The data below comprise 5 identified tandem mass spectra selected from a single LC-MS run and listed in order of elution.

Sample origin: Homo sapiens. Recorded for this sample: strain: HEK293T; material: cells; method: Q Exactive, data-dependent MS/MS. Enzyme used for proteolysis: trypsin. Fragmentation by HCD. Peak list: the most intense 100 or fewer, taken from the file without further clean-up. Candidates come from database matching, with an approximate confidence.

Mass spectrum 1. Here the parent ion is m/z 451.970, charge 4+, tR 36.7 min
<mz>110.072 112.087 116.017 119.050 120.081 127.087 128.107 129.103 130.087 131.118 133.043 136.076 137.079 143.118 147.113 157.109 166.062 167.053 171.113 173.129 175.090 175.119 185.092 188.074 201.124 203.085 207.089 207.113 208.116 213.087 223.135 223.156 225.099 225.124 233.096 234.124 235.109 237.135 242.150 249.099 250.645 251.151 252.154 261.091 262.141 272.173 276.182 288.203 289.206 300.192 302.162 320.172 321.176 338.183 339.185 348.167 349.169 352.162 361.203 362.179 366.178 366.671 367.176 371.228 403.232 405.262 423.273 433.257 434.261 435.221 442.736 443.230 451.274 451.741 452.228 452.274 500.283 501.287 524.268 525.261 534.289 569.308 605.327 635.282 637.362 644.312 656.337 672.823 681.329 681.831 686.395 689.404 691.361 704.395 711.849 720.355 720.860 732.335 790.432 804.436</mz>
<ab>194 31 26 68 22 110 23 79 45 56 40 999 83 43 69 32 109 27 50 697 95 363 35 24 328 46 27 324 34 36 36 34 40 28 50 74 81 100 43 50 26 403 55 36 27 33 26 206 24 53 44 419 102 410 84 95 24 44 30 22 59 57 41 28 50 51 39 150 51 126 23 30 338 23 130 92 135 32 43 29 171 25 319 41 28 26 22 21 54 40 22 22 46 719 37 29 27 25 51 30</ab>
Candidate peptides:
- YAMENHSLREENRR, secure
Modifications: none
Protein's organism: Homo sapiens
Observed mass: 1803.851 Da
Assignments: 175.119 y1, 223.135 y3^2+, 720.355 y11^2+, 235.109 b2, 157.109 y1-H2O, 711.849 y11-NH3^2+, 207.113 a2, 320.172 int HSL-H2O, 338.183 int HSL, 452.228 int NHSL, 110.072 H immonium, 112.087 R-NH3 immonium, 136.076 Y immonium, 137.079 Y immonium isotope, 208.116 a2 isotope, 321.176 int HSL-H2O isotope, 339.185 int HSL isotope, 720.860 y11^2+ isotope

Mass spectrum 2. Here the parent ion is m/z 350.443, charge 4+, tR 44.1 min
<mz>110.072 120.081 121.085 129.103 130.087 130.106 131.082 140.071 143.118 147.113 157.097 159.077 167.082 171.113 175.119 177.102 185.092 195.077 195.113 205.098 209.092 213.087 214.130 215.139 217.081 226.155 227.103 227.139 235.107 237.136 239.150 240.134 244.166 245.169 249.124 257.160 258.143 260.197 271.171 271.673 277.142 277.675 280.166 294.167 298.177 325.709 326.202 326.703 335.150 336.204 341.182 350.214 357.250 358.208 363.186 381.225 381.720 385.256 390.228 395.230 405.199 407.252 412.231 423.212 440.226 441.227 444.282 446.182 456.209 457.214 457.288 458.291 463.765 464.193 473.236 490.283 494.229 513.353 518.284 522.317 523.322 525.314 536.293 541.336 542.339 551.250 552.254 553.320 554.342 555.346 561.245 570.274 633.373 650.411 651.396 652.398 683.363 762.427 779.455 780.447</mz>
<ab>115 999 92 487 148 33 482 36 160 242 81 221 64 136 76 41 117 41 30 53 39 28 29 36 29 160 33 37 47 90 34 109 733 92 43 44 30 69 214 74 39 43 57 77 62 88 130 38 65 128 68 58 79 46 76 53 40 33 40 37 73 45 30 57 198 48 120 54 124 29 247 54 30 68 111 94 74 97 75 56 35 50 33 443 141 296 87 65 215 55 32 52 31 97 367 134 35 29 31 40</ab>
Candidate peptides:
- KQTDFEHRIPK, secure
Modifications: none
Protein's organism: Homo sapiens
Observed mass: 1397.743 Da
Assignments: 147.113 y1, 244.166 y2, 357.250 y3, 513.353 y4, 650.411 y5, 325.709 y5^2+, 779.455 y6, 390.228 y6^2+, 463.765 y7^2+, 257.160 b2, 358.208 b3, 473.236 b4, 129.103 y1-H2O, 130.087 y1-NH3, 226.155 y2-H2O, 227.139 y2-NH3, 762.427 y6-NH3, 381.225 y6-H2O^2+, 381.720 y6-NH3^2+, 239.150 b2-H2O, 240.134 b2-NH3, 341.182 b3-NH3, 456.209 b4-NH3, 405.199 int EHR-H2O, 407.252 int HRI, 423.212 int EHR, 536.293 int EHRI, 110.072 H immonium, 120.081 F immonium, 121.085 F immonium isotope, 130.106 y1-H2O isotope, 245.169 y2 isotope, 457.214 b4-NH3 isotope

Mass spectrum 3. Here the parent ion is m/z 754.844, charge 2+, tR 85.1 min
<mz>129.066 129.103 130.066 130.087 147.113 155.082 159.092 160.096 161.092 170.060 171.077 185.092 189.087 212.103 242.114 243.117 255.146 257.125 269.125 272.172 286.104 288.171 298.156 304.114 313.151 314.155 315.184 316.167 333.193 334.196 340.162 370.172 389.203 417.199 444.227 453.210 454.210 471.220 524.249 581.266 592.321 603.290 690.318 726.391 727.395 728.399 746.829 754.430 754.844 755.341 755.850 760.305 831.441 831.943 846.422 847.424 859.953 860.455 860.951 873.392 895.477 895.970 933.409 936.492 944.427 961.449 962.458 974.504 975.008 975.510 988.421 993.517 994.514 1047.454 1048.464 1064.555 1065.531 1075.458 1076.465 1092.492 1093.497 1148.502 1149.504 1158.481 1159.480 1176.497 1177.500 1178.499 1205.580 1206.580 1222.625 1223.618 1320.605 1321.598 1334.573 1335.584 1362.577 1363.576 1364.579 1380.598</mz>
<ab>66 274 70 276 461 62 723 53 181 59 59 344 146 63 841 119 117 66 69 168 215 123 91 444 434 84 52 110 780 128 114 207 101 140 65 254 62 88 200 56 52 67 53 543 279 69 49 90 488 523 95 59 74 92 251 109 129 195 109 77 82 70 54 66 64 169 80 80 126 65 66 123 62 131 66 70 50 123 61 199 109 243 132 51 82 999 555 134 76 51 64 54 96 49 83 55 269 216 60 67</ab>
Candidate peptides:
- TSDLMDRNNEWK, secure
Modifications: none
Protein's organism: Homo sapiens
Observed mass: 1507.673 Da
Assignments: 147.113 y1, 333.193 y2, 690.318 y5, 846.422 y6, 961.449 y7, 1092.492 y8, 1205.580 y9, 603.290 y9^2+, 1320.605 y10, 189.087 b2, 304.114 b3, 417.199 b4, 933.409 b8, 1047.454 b9, 1176.497 b10, 1362.577 b11, 129.103 y1-H2O, 130.087 y1-NH3, 315.184 y2-H2O, 316.167 y2-NH3, 444.227 y3-H2O, 944.427 y7-NH3, 1075.458 y8-NH3, 171.077 b2-H2O, 286.104 b3-H2O, 1158.481 b10-H2O, 1159.480 b10-NH3, 161.092 a2, 389.203 a4, 1148.502 a10, 1334.573 a11, 754.844 prec^2+, 159.092 W immonium, 160.096 W immonium isotope, 334.196 y2 isotope, 755.341 prec^2+ isotope, 755.850 prec^2+ 2nd isotope, 847.424 y6 isotope, 962.458 y7 isotope, 1048.464 b9 isotope, 1076.465 y8-NH3 isotope, 1093.497 y8 isotope, 1149.504 a10 isotope, 1177.500 b10 isotope, 1178.499 b10 2nd isotope, 1206.580 y9 isotope, 1321.598 y10 isotope, 1335.584 a11 isotope, 1363.576 b11 isotope, 1364.579 b11 2nd isotope

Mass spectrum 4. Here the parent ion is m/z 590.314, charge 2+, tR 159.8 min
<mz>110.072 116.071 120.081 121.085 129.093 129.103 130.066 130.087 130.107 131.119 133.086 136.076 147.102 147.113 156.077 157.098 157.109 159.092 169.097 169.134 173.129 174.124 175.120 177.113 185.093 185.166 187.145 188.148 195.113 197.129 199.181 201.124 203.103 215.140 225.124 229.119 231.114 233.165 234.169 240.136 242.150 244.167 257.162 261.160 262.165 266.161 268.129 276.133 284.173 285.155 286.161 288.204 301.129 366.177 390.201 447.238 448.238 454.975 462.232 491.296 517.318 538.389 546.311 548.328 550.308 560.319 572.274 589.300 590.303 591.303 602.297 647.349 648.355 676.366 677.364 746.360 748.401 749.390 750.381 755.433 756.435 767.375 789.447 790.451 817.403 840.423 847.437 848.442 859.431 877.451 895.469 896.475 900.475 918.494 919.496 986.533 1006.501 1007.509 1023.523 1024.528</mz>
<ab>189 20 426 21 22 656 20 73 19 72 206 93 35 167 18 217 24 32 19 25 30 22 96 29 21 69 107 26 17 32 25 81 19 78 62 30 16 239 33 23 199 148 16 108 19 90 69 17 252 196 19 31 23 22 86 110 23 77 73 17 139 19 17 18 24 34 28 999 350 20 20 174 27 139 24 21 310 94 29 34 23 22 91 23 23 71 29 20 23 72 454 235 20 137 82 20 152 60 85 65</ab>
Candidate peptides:
- [+43.0058]-IQFTSLYHK, secure
Modifications: carbamylation on the N-terminus
Protein's organism: Homo sapiens
Observed mass: 1178.613 Da
Assignments: 147.113 y1, 284.173 y2, 447.238 y3, 560.319 y4, 647.349 y5, 748.401 y6, 895.469 y7, 1023.523 y8, 157.098 b1, 285.155 b2, 130.087 y1-NH3, 266.161 y2-H2O, 877.451 y7-H2O, 1006.501 y8-NH3, 268.129 b2-NH3, 602.297 b5-H2O, 129.103 a1, 257.162 a2, 173.129 int SL-CO, 201.124 int SL, 276.133 int QF, 301.129 int YH, 110.072 H immonium, 120.081 F immonium, 136.076 Y immonium, 121.085 F immonium isotope, 130.107 a1 isotope, 286.161 b2 isotope, 448.238 y3 isotope, 648.355 y5 isotope, 896.475 y7 isotope, 1007.509 y8-NH3 isotope, 1024.528 y8 isotope

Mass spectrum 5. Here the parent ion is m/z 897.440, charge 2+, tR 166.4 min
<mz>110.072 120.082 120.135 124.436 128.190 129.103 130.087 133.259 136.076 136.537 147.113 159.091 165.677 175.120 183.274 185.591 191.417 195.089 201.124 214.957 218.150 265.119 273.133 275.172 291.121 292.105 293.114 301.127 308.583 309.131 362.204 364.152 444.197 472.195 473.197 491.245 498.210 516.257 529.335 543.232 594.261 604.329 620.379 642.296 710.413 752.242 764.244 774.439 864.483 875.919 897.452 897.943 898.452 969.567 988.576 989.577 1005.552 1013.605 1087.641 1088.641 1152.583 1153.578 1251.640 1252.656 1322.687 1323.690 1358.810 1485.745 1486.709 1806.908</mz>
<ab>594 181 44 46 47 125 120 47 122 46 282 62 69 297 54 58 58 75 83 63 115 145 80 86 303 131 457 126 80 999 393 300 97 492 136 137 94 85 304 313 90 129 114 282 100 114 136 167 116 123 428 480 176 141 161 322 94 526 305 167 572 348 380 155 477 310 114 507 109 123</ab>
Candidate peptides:
- NGHYAVC[+57.0215]QFLLESGAK, secure
Modifications: carbamidomethylation on C7
Protein's organism: Homo sapiens
Observed mass: 1792.865 Da
Assignments: 147.113 y1, 218.150 y2, 275.172 y3, 362.204 y4, 491.245 y5, 604.329 y6, 864.483 y8, 1152.583 y10, 1251.640 y11, 1322.687 y12, 1485.745 y13, 309.131 b3, 472.195 b4, 543.232 b5, 642.296 b6, 129.103 y1-H2O, 130.087 y1-NH3, 201.124 y2-NH3, 291.121 b3-H2O, 292.105 b3-NH3, 444.197 a4, 195.089 int GH, 273.133 int HY-CO, 301.127 int HY, 110.072 H immonium, 120.082 F immonium, 136.076 Y immonium, 473.197 b4 isotope, 1153.578 y10 isotope, 1323.690 y12 isotope